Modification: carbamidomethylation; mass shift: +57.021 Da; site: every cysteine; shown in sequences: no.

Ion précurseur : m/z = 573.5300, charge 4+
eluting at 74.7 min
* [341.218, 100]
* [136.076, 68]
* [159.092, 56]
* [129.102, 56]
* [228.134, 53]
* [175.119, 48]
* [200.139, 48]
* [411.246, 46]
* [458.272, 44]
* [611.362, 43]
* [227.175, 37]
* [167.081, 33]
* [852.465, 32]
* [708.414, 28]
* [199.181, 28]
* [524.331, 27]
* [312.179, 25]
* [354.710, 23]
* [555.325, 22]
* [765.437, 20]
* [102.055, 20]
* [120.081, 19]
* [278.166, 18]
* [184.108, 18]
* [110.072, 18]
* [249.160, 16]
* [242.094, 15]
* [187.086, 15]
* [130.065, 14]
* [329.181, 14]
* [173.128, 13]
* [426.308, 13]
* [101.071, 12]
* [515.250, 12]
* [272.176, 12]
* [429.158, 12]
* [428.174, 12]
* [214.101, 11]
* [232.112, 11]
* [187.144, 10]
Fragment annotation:
ion	m/z
y1	175.119
y2	312.179
y3	411.246
y4	524.331
y5	611.362
y6	708.414
y6^2	354.710
y7	765.437
y8	852.465
b2-H2O	242.094
b3-H2O	428.174
b3-NH3	429.158
a1	101.071
a2	232.112
imm(E)	102.055
imm(H)	110.072
imm(Y)	136.076
imm(W)	159.092
Peptide call: QMWISKQEYDESGPSIVHR at M+1
Probability correct: 0.90
Close rivals: none close
Measured neutral mass: 2290.091 Da (M+1 peak)
Residues the ladder does not order: Q1-E11

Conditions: The sample was taken from Homo sapiens. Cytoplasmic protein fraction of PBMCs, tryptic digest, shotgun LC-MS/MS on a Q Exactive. Recorded for this sample: material: peripheral blood mononuclear cells; treatment: inflammatory stimulation plus dexamethasone; extract: cytoplasmic proteins. MS/MS fragmentation: HCD.